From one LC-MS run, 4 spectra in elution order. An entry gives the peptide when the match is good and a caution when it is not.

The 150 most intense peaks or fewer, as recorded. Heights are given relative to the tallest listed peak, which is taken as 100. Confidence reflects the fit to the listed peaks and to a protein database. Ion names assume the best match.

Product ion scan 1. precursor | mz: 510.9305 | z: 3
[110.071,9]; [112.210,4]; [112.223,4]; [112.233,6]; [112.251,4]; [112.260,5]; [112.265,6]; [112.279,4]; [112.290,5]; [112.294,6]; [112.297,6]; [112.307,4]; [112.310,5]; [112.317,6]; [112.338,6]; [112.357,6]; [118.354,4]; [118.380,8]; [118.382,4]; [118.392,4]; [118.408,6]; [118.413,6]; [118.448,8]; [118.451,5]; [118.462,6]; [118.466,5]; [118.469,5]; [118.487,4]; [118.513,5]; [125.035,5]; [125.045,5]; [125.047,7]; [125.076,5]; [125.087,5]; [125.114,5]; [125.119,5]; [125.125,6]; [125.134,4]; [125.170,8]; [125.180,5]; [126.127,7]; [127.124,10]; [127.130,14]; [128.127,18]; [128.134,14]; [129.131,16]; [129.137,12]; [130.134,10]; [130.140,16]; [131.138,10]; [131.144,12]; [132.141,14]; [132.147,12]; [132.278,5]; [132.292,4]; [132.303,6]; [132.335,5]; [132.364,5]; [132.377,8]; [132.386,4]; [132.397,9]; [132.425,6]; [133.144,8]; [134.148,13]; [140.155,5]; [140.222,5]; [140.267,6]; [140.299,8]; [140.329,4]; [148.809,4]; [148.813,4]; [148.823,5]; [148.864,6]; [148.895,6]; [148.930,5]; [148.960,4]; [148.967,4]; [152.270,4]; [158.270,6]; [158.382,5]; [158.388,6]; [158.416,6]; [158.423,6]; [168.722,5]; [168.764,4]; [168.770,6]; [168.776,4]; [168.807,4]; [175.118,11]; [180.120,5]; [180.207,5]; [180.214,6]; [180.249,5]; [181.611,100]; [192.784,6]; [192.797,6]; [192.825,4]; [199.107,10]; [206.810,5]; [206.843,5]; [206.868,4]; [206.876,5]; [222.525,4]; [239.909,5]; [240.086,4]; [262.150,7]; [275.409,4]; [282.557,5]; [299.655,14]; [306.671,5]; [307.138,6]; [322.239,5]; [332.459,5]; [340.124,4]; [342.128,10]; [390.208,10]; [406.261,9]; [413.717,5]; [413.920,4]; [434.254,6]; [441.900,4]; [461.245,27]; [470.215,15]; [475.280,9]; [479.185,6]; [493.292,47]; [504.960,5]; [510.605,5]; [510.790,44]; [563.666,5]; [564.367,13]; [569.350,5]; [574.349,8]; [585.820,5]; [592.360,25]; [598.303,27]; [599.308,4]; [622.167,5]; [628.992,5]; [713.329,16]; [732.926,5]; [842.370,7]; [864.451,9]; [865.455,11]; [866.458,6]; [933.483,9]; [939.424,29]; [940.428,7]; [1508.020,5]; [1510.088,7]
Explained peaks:
m/z 110.071: immonium H
m/z 126.127: reporter ion
m/z 127.124: reporter ion
m/z 127.130: reporter ion
m/z 128.127: reporter ion
m/z 128.134: reporter ion
m/z 129.131: reporter ion
m/z 129.137: reporter ion
m/z 130.134: reporter ion
m/z 130.140: reporter ion
m/z 131.138: reporter ion
m/z 131.144: reporter ion
m/z 132.141: reporter ion
m/z 132.147: reporter ion
m/z 133.144: reporter ion
m/z 134.148: reporter ion
m/z 175.118: y1
m/z 262.150: y2
m/z 299.655: y5++
m/z 342.128: internal-PEN[+0.9840]
m/z 390.208: y3
m/z 406.261: b1
m/z 461.245: y4
m/z 470.215: y8++
m/z 475.280: b2-H2O
m/z 479.185: internal-PEN[+0.9840]H
m/z 493.292: b2
m/z 564.367: a3
m/z 574.349: b3-H2O
m/z 592.360: b3
m/z 598.303: y5
m/z 599.308: y5 isotope
m/z 713.329: y6
m/z 842.370: y7
m/z 933.483: b6
m/z 939.424: y8
m/z 940.428: y8 isotope
Peptide matches:
1. [+304.2071]-TSVPEN[+0.9840]HAQSR 99%
PTMs: a TMTpro tag on the N-terminus and deamidation on N6
Monoisotopic mass: 1529.7759 Da
Protein's organism: Homo sapiens
Order taken from the database: none

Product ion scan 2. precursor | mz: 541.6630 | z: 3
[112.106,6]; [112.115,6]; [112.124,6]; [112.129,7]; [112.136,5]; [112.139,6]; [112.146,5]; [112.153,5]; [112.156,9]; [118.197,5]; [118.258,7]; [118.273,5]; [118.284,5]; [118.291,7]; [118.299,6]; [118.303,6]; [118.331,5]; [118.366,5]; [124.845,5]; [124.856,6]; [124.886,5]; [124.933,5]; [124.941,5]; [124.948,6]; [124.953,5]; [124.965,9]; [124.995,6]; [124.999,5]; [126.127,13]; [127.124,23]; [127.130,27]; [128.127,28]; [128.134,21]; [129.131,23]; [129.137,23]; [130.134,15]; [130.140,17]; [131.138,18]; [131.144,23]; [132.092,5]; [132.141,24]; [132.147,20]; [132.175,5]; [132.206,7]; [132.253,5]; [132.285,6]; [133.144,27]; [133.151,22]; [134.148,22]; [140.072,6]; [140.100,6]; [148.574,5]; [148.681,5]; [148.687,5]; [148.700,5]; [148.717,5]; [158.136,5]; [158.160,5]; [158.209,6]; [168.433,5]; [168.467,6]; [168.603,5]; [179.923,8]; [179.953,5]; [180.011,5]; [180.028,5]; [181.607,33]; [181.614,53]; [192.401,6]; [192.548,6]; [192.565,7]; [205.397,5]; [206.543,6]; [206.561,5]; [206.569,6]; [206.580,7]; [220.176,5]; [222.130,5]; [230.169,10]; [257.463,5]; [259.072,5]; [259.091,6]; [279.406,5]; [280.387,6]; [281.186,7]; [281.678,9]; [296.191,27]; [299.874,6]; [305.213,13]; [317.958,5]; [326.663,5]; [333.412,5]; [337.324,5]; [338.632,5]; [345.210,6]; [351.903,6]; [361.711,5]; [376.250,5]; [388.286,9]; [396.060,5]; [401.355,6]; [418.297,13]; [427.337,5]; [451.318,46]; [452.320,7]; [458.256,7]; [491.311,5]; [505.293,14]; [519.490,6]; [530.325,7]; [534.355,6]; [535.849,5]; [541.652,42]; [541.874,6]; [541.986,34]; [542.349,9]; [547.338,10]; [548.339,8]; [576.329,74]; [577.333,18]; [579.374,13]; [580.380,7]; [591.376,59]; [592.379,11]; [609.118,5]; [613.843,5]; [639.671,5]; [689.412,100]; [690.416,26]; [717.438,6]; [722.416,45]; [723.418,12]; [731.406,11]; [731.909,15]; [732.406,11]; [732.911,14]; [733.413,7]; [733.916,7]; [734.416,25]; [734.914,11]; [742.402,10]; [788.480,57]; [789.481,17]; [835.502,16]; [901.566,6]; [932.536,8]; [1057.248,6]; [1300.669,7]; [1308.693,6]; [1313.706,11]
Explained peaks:
m/z 126.127: reporter ion
m/z 127.124: reporter ion
m/z 127.130: reporter ion
m/z 128.127: reporter ion
m/z 128.134: reporter ion
m/z 129.131: reporter ion
m/z 129.137: reporter ion
m/z 130.134: reporter ion
m/z 130.140: reporter ion
m/z 131.138: reporter ion
m/z 131.144: reporter ion
m/z 132.141: reporter ion
m/z 132.147: reporter ion
m/z 133.144: reporter ion
m/z 133.151: reporter ion
m/z 134.148: reporter ion
m/z 296.191: y3++
m/z 305.213: tag ion
m/z 361.711: y4++
m/z 376.250: b1
m/z 451.318: y1
m/z 452.320: y1 isotope
m/z 505.293: b2
m/z 534.355: y2
m/z 576.329: b3
m/z 577.333: b3 isotope
m/z 591.376: y3
m/z 592.379: y3 isotope
m/z 689.412: b4
m/z 690.416: b4 isotope
m/z 722.416: y4
m/z 723.418: y4 isotope
m/z 788.480: b5
m/z 789.481: b5 isotope
m/z 835.502: y5
m/z 901.566: b6
Peptide matches:
1. [+304.2071]-AEALVLMGT[-18.0106]K[+304.2071] 90%
PTMs: a TMTpro tag on the N-terminus, dehydration on T9 and a TMTpro tag on K10
Monoisotopic mass: 1621.9722 Da
Protein's organism: Homo sapiens
Order taken from the database: none

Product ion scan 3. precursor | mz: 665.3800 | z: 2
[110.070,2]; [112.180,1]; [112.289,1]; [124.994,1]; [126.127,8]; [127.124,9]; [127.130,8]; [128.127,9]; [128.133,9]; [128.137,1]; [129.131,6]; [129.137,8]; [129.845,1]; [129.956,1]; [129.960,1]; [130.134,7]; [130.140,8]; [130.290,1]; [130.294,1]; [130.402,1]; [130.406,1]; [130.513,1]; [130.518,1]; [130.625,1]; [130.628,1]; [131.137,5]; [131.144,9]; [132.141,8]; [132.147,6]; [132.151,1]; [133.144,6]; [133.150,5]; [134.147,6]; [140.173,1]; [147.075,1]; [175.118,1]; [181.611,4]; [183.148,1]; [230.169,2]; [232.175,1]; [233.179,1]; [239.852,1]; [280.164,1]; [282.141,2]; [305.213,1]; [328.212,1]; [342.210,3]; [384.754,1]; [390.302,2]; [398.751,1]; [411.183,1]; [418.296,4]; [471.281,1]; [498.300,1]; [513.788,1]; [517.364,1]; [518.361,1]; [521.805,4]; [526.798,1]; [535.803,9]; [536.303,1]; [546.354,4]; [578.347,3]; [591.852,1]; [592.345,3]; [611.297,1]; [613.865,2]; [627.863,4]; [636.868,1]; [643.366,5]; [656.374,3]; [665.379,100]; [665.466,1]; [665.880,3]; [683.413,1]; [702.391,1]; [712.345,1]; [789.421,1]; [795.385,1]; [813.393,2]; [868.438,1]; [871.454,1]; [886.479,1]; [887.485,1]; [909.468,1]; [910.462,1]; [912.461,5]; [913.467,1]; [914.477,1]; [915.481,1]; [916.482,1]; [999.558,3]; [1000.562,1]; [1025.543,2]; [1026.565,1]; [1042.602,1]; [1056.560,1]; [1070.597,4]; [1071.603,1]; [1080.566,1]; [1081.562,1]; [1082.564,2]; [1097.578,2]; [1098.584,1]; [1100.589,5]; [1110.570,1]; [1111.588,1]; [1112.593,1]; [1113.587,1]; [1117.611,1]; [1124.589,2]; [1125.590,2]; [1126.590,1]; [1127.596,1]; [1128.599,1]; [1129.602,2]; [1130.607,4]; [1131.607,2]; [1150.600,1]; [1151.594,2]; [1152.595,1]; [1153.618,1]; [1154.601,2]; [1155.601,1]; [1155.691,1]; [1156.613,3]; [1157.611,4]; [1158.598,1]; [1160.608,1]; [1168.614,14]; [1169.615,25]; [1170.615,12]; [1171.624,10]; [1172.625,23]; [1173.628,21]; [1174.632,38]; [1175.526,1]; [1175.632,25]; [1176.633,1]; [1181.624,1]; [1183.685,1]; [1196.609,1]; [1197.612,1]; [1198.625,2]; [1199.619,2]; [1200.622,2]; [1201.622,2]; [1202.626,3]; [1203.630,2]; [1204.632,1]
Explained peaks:
m/z 126.127: reporter ion
m/z 127.124: reporter ion
m/z 127.130: reporter ion
m/z 128.127: reporter ion
m/z 128.133: reporter ion
m/z 128.137: reporter ion
m/z 129.131: reporter ion
m/z 129.137: reporter ion
m/z 130.134: reporter ion
m/z 130.140: reporter ion
m/z 131.137: reporter ion
m/z 131.144: reporter ion
m/z 132.141: reporter ion
m/z 132.147: reporter ion
m/z 132.151: reporter ion
m/z 133.144: reporter ion
m/z 133.150: reporter ion
m/z 134.147: reporter ion
m/z 147.075: y2
m/z 305.213: tag ion
m/z 390.302: a1
m/z 411.183: y4
m/z 418.296: b1
m/z 517.364: b2
m/z 611.297: y6
m/z 656.374: p-H2O++
m/z 665.379: p++
m/z 665.880: p++ isotope
m/z 712.345: y7
m/z 795.385: y8-H2O
m/z 813.393: y8
m/z 912.461: y9
m/z 913.467: y9 isotope
m/z 914.477: y9 2nd isotope
m/z 1042.602: a7
m/z 1070.597: b7
m/z 1071.603: b7 isotope
m/z 1155.691: a8
m/z 1183.685: b8
Peptide matches:
1. [+304.2071]-LVTTVTEIAG and a sodium ion in place of a proton (+21.982 Da), position not fixed by the fragments 40%
2. anything else 60%

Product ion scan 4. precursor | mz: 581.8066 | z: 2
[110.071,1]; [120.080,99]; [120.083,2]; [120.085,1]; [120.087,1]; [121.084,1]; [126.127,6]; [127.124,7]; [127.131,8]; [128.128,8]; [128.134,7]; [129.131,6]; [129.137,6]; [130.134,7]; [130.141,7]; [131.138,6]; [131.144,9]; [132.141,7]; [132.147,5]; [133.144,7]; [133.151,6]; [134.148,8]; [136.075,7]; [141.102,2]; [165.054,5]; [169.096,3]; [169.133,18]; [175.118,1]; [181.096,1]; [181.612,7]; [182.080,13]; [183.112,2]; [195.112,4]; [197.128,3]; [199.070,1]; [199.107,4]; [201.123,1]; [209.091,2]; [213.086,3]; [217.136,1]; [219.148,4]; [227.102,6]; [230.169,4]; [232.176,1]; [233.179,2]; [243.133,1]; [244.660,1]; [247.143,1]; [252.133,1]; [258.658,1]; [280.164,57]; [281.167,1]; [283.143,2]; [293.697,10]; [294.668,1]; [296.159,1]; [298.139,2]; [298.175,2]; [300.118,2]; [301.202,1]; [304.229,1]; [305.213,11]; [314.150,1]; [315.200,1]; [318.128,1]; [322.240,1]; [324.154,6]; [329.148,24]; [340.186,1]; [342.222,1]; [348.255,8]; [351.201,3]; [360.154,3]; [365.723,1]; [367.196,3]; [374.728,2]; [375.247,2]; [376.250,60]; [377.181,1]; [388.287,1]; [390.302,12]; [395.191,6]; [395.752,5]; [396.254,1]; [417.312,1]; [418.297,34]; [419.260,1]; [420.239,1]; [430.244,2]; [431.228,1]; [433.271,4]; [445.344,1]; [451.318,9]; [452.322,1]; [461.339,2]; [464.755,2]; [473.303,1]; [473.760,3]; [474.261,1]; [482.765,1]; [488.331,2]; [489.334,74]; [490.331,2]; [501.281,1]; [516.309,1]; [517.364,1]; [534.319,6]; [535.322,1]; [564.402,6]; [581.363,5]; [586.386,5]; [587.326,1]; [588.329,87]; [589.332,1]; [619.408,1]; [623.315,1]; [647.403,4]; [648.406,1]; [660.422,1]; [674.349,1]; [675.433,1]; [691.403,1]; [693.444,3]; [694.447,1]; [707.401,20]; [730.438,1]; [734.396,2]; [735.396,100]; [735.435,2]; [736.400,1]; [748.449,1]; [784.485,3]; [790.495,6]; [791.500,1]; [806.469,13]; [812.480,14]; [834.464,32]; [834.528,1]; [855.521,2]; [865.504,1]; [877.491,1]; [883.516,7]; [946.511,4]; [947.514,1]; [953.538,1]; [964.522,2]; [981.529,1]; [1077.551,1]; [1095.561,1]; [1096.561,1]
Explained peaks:
m/z 120.080: immonium F
m/z 126.127: reporter ion
m/z 127.124: reporter ion
m/z 127.131: reporter ion
m/z 128.128: reporter ion
m/z 128.134: reporter ion
m/z 129.131: reporter ion
m/z 129.137: reporter ion
m/z 130.134: reporter ion
m/z 130.141: reporter ion
m/z 131.138: reporter ion
m/z 131.144: reporter ion
m/z 132.141: reporter ion
m/z 132.147: reporter ion
m/z 133.144: reporter ion
m/z 133.151: reporter ion
m/z 134.148: reporter ion
m/z 136.075: immonium Y
m/z 182.080: y1
m/z 213.086: internal-PD
m/z 219.148: internal-FV-CO
m/z 247.143: internal-FV
m/z 305.213: tag ion
m/z 329.148: y2
m/z 348.255: a1
m/z 360.154: internal-PDF
m/z 376.250: b1
m/z 473.303: b2
m/z 588.329: b3
m/z 589.332: b3 isotope
m/z 707.401: a4
m/z 735.396: b4
m/z 736.400: b4 isotope
m/z 806.469: a5
m/z 834.464: b5
m/z 953.538: a6
m/z 981.529: b6
Peptide matches:
1. [+304.2071]-APDFVFY 90%
PTMs: a TMTpro tag on the N-terminus
Monoisotopic mass: 1161.6031 Da
Order taken from the database: none

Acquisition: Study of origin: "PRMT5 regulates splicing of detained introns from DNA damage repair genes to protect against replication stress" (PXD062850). The analysed material came from Homo sapiens. The study asks why Merkel cell carcinoma cells are sensitive to PRMT5 inhibition. Cells were treated with a PRMT5 inhibitor for 4, 8 or 12 days and profiled by multiplexed TMT proteomics, alongside CRISPR screening and transcriptome analysis of detained intron splicing. The sample: material: Merkel cell carcinoma cells. Proteins were digested with trypsin. Mass spectrometer: Orbitrap Eclipse. Fragmentation method: HCD.